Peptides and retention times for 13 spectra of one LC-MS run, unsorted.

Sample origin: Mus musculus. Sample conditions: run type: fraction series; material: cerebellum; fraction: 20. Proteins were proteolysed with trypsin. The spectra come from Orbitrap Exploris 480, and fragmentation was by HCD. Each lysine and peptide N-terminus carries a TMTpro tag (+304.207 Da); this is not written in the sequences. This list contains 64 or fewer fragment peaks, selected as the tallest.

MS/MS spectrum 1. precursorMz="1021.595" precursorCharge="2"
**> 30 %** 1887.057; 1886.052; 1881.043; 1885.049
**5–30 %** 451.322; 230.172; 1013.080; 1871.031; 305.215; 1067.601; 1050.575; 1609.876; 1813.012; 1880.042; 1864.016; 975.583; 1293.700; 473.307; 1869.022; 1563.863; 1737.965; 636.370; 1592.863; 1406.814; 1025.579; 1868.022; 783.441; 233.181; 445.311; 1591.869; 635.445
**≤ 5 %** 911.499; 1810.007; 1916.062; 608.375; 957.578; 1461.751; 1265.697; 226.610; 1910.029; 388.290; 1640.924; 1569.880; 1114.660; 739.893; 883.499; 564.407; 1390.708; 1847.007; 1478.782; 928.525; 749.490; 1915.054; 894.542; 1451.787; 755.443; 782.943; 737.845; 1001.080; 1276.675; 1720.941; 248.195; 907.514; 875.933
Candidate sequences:
1. PAYFQRPENALK 0.99
What each peak is: 305.215 = whole tag | 445.311 = a2+ | 451.322 = y1+ | 473.307 = b2+ | 564.407 = y2+ | 608.375 = a3+ | 635.445 = y3+ | 636.370 = b3+ | 739.893 = b10++ | 749.490 = y4+ | 755.443 = a4+ | 783.441 = b4+ | 883.499 = a5+ | 911.499 = b5+ | 957.578 = y6-H2O+ | 975.583 = y6+ | 1013.080 = p-NH3++ | 1050.575 = b6-NH3+ | 1067.601 = b6+ | 1114.660 = y7-NH3+ | 1265.697 = a8+ | 1276.675 = b8-NH3+ | 1293.700 = b8+ | 1390.708 = b9-NH3+ | 1406.814 = y9+ | 1461.751 = b10-NH3+ | 1478.782 = b10+ | 1563.863 = a11+ | 1569.880 = y10+ | 1591.869 = b11+ | 1592.863 = b11+ isotope | 1640.924 = y11+
Retention time: 84.2 min

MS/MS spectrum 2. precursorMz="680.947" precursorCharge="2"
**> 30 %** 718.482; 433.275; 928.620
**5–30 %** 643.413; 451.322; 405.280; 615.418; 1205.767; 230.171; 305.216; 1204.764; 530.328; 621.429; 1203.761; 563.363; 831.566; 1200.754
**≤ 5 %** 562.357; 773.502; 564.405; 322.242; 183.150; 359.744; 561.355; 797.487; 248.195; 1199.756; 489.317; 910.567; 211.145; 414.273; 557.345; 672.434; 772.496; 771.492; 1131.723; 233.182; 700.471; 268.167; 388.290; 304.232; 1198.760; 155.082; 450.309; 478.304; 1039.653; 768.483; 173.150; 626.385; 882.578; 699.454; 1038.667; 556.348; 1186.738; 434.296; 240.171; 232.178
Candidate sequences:
1. QPLPGLK 0.99
What each peak is: 155.082 = PG internal | 183.150 = PL-CO internal | 211.145 = PL internal | 268.167 = LPG internal | 305.216 = whole tag | 359.744 = y4++ | 405.280 = a1+ | 433.275 = b1+ | 434.296 = y1-NH3+ | 451.322 = y1+ | 478.304 = PLPGL internal | 530.328 = b2+ | 564.405 = y2+ | 615.418 = a3+ | 621.429 = y3+ | 626.385 = b3-NH3+ | 643.413 = b3+ | 672.434 = p-NH3++ | 700.471 = y4-H2O+ | 718.482 = y4+ | 797.487 = b5+ | 831.566 = y5+ | 882.578 = a6+ | 910.567 = b6+ | 928.620 = y6+
Retention time: 85.7 min

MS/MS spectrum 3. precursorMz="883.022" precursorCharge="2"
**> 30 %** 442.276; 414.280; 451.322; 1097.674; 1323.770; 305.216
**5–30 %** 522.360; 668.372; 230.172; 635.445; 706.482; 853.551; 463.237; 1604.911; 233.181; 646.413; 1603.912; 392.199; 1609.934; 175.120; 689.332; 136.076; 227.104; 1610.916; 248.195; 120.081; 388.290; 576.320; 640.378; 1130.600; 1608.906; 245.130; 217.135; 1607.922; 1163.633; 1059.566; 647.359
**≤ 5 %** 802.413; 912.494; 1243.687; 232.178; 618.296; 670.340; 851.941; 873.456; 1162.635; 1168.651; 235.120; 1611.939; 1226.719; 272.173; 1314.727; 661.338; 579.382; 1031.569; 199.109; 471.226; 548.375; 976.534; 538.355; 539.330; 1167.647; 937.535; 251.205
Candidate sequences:
1. HPEPFFALAK 0.99
What each peak is: 120.081 = imm F | 199.109 = PE-CO internal | 217.135 = PF-CO internal | 227.104 = PE internal | 245.130 = PF internal | 305.216 = whole tag | 392.199 = PFF internal | 414.280 = a1+ | 442.276 = b1+ | 451.322 = y1+ | 463.237 = PFFA internal | 471.226 = PEPF internal | 522.360 = y2+ | 539.330 = b2+ | 576.320 = PFFAL internal | 618.296 = PEPFF internal | 635.445 = y3+ | 640.378 = a3+ | 647.359 = PFFALA internal | 668.372 = b3+ | 689.332 = PEPFFA internal | 706.482 = y4+ | 853.551 = y5+ | 912.494 = b5+ | 1031.569 = a6+ | 1059.566 = b6+ | 1097.674 = y7+ | 1130.600 = b7+ | 1226.719 = y8+ | 1243.687 = b8+ | 1314.727 = b9+ | 1323.770 = y9+
Retention time: 90.1 min

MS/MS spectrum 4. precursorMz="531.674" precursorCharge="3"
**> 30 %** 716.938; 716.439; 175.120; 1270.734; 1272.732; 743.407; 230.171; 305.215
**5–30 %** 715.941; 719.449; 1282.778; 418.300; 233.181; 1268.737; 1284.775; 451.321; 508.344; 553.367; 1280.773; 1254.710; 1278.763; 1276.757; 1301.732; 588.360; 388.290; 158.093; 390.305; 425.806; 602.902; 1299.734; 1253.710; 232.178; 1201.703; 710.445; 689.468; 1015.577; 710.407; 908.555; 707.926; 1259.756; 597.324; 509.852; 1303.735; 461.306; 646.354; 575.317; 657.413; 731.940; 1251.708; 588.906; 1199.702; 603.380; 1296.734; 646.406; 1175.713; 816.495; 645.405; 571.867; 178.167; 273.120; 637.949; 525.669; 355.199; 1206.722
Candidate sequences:
1. IKPASVVDR 0.99
What each peak is: 158.093 = y1-NH3+ | 175.120 = y1+ | 273.120 = y2-NH3+ | 305.215 = whole tag | 355.199 = PASV internal | 390.305 = a1+ | 418.300 = b1+ | 425.806 = b2++ | 509.852 = b4++ | 525.669 = p-H2O+++ | 553.367 = b5++ | 575.317 = y5+ | 588.360 = y8++ | 602.902 = b6++ | 646.354 = y6+ | 743.407 = y7+ | 1175.713 = y8+
Retention time: 60.1 min

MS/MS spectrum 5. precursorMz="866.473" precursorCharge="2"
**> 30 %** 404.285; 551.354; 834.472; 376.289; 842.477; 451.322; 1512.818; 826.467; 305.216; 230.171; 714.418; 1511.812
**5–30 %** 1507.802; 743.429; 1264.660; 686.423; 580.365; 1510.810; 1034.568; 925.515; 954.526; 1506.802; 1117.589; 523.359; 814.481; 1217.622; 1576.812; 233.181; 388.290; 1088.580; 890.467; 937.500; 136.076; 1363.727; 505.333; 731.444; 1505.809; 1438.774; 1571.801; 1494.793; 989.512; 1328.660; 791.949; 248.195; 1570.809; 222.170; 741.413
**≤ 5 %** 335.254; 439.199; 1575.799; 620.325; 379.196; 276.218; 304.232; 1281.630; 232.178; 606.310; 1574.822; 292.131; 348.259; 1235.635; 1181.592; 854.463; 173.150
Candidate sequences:
1. VFYQM(+15.99)YEK 0.99
What each peak is: 136.076 = imm Y | 292.131 = YQ internal | 305.216 = whole tag | 376.289 = a1+ | 404.285 = b1+ | 439.199 = FYQ internal | 451.322 = y1+ | 523.359 = a2+ | 551.354 = b2+ | 580.365 = y2+ | 686.423 = a3+ | 714.418 = b3+ | 743.429 = y3+ | 814.481 = a4+ | 826.467 = y4-CH4SO+ | 834.472 = p-CH4SO++ | 842.477 = b4+ | 890.467 = y4+ | 925.515 = b5-CH4SO+ | 954.526 = y5-CH4SO+ | 989.512 = b5+ | 1088.580 = b6-CH4SO+ | 1117.589 = y6-CH4SO+ | 1181.592 = y6+ | 1217.622 = b7-CH4SO+ | 1264.660 = y7-CH4SO+ | 1281.630 = b7+ | 1328.660 = y7+
Retention time: 88.6 min

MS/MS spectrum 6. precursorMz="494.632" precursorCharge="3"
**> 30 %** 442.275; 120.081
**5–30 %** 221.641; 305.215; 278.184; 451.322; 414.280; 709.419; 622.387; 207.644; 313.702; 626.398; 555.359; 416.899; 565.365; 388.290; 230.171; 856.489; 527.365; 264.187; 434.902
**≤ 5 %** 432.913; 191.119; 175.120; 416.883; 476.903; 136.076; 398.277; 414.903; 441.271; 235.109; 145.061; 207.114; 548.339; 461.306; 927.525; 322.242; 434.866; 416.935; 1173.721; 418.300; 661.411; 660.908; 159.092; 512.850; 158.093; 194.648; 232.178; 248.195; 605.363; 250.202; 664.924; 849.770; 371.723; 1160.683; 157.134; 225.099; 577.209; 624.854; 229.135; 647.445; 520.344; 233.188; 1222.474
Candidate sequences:
1. HIAFSGNK 0.99
What each peak is: 120.081 = imm F | 145.061 = SG internal | 207.114 = FS-CO internal | 221.641 = b1++ | 235.109 = FS internal | 278.184 = b2++ | 305.215 = whole tag | 313.702 = b3++ | 414.280 = a1+ | 442.275 = b1+ | 451.322 = y1+ | 527.365 = a2+ | 548.339 = y2-NH3+ | 555.359 = b2+ | 565.365 = y2+ | 605.363 = y3-NH3+ | 622.387 = y3+ | 626.398 = b3+ | 709.419 = y4+ | 856.489 = y5+ | 927.525 = y6+
Retention time: 52.7 min

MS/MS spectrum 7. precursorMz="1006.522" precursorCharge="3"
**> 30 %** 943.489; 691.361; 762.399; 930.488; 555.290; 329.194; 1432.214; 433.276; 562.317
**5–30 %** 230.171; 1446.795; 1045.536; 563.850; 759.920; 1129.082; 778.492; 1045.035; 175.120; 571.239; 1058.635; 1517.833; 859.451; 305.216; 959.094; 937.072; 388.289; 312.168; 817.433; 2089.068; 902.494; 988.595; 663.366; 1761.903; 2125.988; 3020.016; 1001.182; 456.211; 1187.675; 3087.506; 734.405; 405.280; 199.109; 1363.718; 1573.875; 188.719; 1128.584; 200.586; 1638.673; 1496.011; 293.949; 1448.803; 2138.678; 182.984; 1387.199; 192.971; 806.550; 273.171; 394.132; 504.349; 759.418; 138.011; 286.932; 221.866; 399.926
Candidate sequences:
1. QEEAPAPTQEDAGTTEAKPEPGR 0.99
What each peak is: 175.120 = y1+ | 199.109 = PT internal | 305.216 = whole tag | 312.168 = y3-NH3+ | 329.194 = y3+ | 405.280 = a1+ | 433.276 = b1+ | 456.211 = PTQE internal | 504.349 = AK internal | 555.290 = y5+ | 562.317 = b2+ | 571.239 = PTQED internal | 663.366 = a3+ | 691.361 = b3+ | 734.405 = a4+ | 759.418 = y12++ | 762.399 = b4+ | 859.451 = b5+ | 902.494 = a6+ | 930.488 = b6+ | 1058.635 = y7+ | 1128.584 = b8+ | 1187.675 = y8+ | 1446.795 = y11+ | 1517.833 = y12+ | 1761.903 = y14+
Retention time: 52.6 min

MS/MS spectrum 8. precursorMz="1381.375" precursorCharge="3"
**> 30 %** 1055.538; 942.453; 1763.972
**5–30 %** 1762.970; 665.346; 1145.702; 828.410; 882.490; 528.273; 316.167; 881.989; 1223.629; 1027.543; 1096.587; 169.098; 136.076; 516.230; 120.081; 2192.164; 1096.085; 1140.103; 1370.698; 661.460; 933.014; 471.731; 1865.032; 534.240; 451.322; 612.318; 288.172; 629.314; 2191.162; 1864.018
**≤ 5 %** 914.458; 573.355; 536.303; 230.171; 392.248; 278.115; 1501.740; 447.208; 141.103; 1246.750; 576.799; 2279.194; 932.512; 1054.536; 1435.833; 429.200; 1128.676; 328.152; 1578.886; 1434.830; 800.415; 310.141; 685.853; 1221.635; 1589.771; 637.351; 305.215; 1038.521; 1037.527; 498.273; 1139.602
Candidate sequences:
1. SGSEYNLPAFMSLYSPTETPSGSSTTPSSGRPLK 0.99
What each peak is: 120.081 = imm F | 136.076 = imm Y | 141.103 = PA-CO internal | 169.098 = PA internal | 278.115 = YN internal | 305.215 = whole tag | 310.141 = PTE-H2O internal | 316.167 = PAF internal | 328.152 = PTE internal | 392.248 = b1+ | 429.200 = PTET internal | 447.208 = PAFM internal | 451.322 = y1+ | 534.240 = PAFMS internal | 536.303 = b3+ | 573.355 = y8++ | 637.351 = a4+ | 661.460 = y3+ | 665.346 = b4+ | 800.415 = a5+ | 828.410 = b5+ | 881.989 = y15++ | 882.490 = y15++ isotope | 914.458 = a6+ | 932.512 = y16++ | 933.014 = y16++ isotope | 942.453 = b6+ | 1027.543 = a7+ | 1037.527 = b7-H2O+ | 1038.521 = b7-H2O+ isotope | 1055.538 = b7+ | 1096.085 = y19++ | 1096.587 = y19++ isotope | 1128.676 = y8-NH3+ | 1139.602 = y20++ | 1140.103 = y20++ isotope | 1145.702 = y8+ | 1223.629 = b9+ | 1246.750 = y9+ | 1370.698 = b10+ | 1434.830 = y11+ | 1435.833 = y11+ isotope | 1501.740 = b11+ | 1578.886 = y13+ | 1762.970 = y15+ | 1763.972 = y15+ isotope | 1864.018 = y16+ | 1865.032 = y16+ isotope | 2191.162 = y19+ | 2192.164 = y19+ isotope
Retention time: 91.5 min

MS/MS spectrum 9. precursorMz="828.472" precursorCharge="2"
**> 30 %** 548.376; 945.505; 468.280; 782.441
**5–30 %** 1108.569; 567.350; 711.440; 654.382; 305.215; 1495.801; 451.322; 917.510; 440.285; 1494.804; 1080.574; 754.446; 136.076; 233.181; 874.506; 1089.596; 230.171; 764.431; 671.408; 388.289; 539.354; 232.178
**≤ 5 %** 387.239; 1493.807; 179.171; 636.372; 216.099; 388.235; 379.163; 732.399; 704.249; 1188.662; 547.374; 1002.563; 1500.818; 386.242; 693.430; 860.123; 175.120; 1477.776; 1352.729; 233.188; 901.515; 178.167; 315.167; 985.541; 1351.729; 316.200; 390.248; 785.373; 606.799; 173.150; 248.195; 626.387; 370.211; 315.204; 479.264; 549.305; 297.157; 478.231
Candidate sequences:
1. YVSQYYPK 0.99
What each peak is: 136.076 = imm Y | 216.099 = SQ internal | 297.157 = VSQ-H2O internal | 305.215 = whole tag | 315.167 = VSQ internal | 379.163 = SQY internal | 440.285 = a1+ | 451.322 = y1+ | 468.280 = b1+ | 478.231 = VSQY internal | 539.354 = a2+ | 548.376 = y2+ | 567.350 = b2+ | 626.387 = a3+ | 636.372 = b3-H2O+ | 654.382 = b3+ | 693.430 = y3-H2O+ | 711.440 = y3+ | 754.446 = a4+ | 764.431 = b4-H2O+ | 782.441 = b4+ | 874.506 = y4+ | 917.510 = a5+ | 945.505 = b5+ | 985.541 = y5-NH3+ | 1002.563 = y5+ | 1080.574 = a6+ | 1089.596 = y6+ | 1108.569 = b6+ | 1188.662 = y7+
Retention time: 82.7 min

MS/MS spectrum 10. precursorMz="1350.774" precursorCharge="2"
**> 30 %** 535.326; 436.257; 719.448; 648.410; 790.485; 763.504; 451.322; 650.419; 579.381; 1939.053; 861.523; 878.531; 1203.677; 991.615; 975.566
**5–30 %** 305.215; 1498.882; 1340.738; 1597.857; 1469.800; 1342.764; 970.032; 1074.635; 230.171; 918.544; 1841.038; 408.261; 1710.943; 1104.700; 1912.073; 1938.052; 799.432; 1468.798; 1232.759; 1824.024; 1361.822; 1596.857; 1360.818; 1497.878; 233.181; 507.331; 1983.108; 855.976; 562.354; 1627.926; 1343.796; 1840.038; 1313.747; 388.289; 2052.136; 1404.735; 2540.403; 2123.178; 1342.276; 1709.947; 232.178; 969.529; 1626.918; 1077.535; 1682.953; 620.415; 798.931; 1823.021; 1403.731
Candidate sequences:
1. MVLAAAGGVEHQQLLDLAQK 0.99
What each peak is: 305.215 = whole tag | 408.261 = a1+ | 436.257 = b1+ | 451.322 = y1+ | 507.331 = a2+ | 535.326 = b2+ | 562.354 = y2-NH3+ | 579.381 = y2+ | 620.415 = a3+ | 648.410 = b3+ | 650.419 = y3+ | 719.448 = b4+ | 763.504 = y4+ | 790.485 = b5+ | 798.931 = b13++ | 861.523 = b6+ | 878.531 = y5+ | 918.544 = b7+ | 969.529 = b16++ | 975.566 = b8+ | 991.615 = y6+ | 1074.635 = b9+ | 1104.700 = y7+ | 1203.677 = b10+ | 1232.759 = y8+ | 1340.738 = b11+ | 1342.276 = p-NH3++ | 1343.796 = y9-NH3+ | 1360.818 = y9+ | 1361.822 = y9+ isotope | 1468.798 = b12+ | 1469.800 = b12+ isotope | 1497.878 = y10+ | 1498.882 = y10+ isotope | 1596.857 = b13+ | 1597.857 = b13+ isotope | 1626.918 = y11+ | 1627.926 = y11+ isotope | 1709.947 = b14+ | 1823.021 = b15+ | 1824.024 = b15+ isotope | 1840.038 = y14+ | 1841.038 = y14+ isotope | 1938.052 = b16+
Retention time: 91.4 min

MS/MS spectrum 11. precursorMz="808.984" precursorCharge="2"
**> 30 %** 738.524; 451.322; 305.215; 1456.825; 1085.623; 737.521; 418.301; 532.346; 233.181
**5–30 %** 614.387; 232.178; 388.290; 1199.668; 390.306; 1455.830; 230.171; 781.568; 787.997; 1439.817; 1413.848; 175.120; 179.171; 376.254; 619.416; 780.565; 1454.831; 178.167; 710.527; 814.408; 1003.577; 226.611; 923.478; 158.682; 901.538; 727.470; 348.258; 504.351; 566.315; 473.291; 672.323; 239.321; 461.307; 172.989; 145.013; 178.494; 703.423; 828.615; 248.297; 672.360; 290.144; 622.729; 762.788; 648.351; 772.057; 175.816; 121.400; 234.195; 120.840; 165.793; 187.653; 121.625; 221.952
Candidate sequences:
1. INPSSSLYK 0.99
What each peak is: 305.215 = whole tag | 390.306 = a1+ | 418.301 = b1+ | 451.322 = y1+ | 504.351 = a2+ | 532.346 = b2+ | 614.387 = y2+ | 727.470 = y3+ | 901.538 = y5+ | 1003.577 = b7+ | 1085.623 = y7+ | 1199.668 = y8+
Retention time: 86.1 min

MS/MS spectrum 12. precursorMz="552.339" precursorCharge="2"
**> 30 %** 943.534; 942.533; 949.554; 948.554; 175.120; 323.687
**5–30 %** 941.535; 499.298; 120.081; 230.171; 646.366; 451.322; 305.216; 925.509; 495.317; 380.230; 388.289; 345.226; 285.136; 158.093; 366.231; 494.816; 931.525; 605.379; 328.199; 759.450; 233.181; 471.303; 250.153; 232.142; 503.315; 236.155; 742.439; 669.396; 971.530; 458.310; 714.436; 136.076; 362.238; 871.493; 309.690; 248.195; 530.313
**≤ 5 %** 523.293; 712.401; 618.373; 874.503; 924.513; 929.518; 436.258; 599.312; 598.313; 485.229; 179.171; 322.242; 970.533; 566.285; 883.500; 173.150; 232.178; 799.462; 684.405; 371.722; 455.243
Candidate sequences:
1. GHFLLGR 0.99
What each peak is: 120.081 = imm F | 158.093 = y1-NH3+ | 175.120 = y1+ | 232.142 = y2+ | 305.216 = whole tag | 328.199 = y3-NH3+ | 345.226 = y3+ | 362.238 = b1+ | 371.722 = y6++ | 380.230 = b4++ | 458.310 = y4+ | 471.303 = a2+ | 499.298 = b2+ | 605.379 = y5+ | 618.373 = a3+ | 646.366 = b3+ | 742.439 = y6+ | 759.450 = b4+
Retention time: 54.2 min

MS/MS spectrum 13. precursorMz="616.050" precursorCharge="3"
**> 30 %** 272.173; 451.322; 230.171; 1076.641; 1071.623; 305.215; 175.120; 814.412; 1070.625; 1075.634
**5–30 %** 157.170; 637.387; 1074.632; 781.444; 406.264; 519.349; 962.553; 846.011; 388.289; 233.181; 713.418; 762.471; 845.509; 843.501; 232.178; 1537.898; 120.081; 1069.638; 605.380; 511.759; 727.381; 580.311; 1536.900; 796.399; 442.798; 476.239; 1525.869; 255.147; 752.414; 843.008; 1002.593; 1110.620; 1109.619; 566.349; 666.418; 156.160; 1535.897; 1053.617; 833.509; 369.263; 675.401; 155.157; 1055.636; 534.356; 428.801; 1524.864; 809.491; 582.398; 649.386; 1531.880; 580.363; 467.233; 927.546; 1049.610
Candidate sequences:
1. KFPLDGEK 0.99
What each peak is: 120.081 = imm F | 305.215 = whole tag | 369.263 = b1++ | 442.798 = b2++ | 451.322 = y1+ | 580.363 = y2+ | 605.380 = b5++ | 637.387 = y3+ | 752.414 = y4+ | 962.553 = y6+ | 1109.619 = y7+ | 1110.620 = y7+ isotope
Retention time: 82.7 min